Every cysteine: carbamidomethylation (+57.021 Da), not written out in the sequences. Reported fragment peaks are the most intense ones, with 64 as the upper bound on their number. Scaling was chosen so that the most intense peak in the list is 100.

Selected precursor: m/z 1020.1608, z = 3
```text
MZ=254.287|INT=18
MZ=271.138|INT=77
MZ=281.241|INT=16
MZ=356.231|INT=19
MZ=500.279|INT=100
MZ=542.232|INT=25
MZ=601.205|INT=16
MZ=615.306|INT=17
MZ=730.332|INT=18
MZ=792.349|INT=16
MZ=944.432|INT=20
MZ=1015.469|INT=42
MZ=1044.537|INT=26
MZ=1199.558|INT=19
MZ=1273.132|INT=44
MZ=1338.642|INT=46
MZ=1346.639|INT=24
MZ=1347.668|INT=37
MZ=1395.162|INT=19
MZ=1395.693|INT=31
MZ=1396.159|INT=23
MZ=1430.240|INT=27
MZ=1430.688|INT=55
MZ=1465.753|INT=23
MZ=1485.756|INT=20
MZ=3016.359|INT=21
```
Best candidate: AQALMDNIDTFIEHLFALAVDDDPEVR
Estimated confidence: 90%
PTMs: none | Chemical formula: C135H208N34O45S | Intensity explained: 37% | Bond coverage: 7 of 26 | From protein: Transportin-2 isoform X7 (Tnpo2, A0A9J7FKS6) | Residues: 204-230 | Species: Cricetulus griseus
Peak identities:
- 271.14: b3
- 500.28: y4
- 615.31: y5
- 730.33: y6
- 944.43: y8
- 1015.47: y9
- 1346.64: y12

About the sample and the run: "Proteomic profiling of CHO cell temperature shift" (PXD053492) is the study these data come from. Species: Cricetulus griseus. Sample conditions: strain: CHO-K1 (monoclonal antibody producing); material: cells; medium: SFM-II; treatment: temperature shift to 31 °C. Enzyme: trypsin. Fragmentation: HCD; instrument: Orbitrap Eclipse.